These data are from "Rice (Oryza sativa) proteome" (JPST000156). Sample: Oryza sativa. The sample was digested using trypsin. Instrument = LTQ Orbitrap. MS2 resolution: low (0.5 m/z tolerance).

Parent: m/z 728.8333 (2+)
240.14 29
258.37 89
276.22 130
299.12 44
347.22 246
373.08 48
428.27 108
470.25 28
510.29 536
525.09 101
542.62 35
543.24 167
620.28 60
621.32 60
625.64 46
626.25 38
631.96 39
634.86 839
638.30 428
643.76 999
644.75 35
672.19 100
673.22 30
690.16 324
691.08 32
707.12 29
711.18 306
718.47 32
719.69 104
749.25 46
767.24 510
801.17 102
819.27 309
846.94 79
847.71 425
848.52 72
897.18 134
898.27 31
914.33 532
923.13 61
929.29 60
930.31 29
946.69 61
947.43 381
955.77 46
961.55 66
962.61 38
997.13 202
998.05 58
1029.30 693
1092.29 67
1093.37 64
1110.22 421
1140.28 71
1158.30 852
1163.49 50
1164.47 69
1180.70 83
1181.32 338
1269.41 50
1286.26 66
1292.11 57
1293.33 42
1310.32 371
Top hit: GLQEDFEQYAEK
Estimated probability: 99%
Modified residues: none | Molecular formula: C64H93N15O24 | Cleavages seen: 10 of 11 | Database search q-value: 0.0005 | Observed mass: 1455.652 Da | Order not fixed by the main ion series: G1-L2
Fragment annotation:
  276.22 y2 +EK
  347.22 y3 +A
  510.29 y4 +Y
  638.30 y5 +Q
  767.24 y6 +E
  914.33 y7 +F
  1029.30 y8 +D
  1158.30 y9 +E
  643.76 y10^2+ +Q
  299.12 b3 +GLQ
  428.27 b4 +E
  543.24 b5 +D
  690.16 b6 +F
  819.27 b7 +E
  947.43 b8 +Q
  1110.22 b9 +Y
  1181.32 b10 +A
  1310.32 b11 +E
  620.28 y5-18
  621.32 y5-17
  749.25 y6-18
  897.18 y7-17
  1140.28 y9-18
  1269.41 y10-17
  525.09 b5-18
  672.19 b6-18
  801.17 b7-18
  929.29 b8-18
  1092.29 b9-18
  1163.49 b10-18
  1164.47 b10-17
  719.69 prec-18^2+
  691.08 b6 13C
  898.27 y7-17 13C